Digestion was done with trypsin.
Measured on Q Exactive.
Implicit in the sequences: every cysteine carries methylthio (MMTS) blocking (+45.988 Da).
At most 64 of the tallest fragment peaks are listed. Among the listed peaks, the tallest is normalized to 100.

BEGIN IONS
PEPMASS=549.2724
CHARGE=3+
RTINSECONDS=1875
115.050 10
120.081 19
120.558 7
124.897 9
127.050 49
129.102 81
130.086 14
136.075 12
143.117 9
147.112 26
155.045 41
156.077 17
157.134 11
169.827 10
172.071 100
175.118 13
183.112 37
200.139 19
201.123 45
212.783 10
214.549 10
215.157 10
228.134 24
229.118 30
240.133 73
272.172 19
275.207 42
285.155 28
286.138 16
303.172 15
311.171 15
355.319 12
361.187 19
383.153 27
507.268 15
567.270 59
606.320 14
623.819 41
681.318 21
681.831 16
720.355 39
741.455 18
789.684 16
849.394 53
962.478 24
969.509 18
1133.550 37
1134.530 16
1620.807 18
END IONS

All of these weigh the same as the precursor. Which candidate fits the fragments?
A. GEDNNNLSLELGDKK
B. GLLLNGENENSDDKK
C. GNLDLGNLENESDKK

The answer is C. Series b and y, matched ions: 2 for A, 2 for B and 12 for C.

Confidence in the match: 0.99
Labelled peaks:
- y1, 147.112
- y2, 275.207
- y5, 606.320
- y6, 720.355
- y7, 849.394
- y8, 962.478
- y10, 1133.550
- y10++, 567.270
- y11++, 623.819
- y12++, 681.318
- b2, 172.071
- b3, 285.155
- y1-H2O, 129.102
- y1-NH3, 130.086
- b2-NH3, 155.045
- b4-NH3, 383.153
- int NL-CO, 200.139
- int LD-CO, 201.123
- int NL, 228.134
- int LD, 229.118
- int DLG, 286.138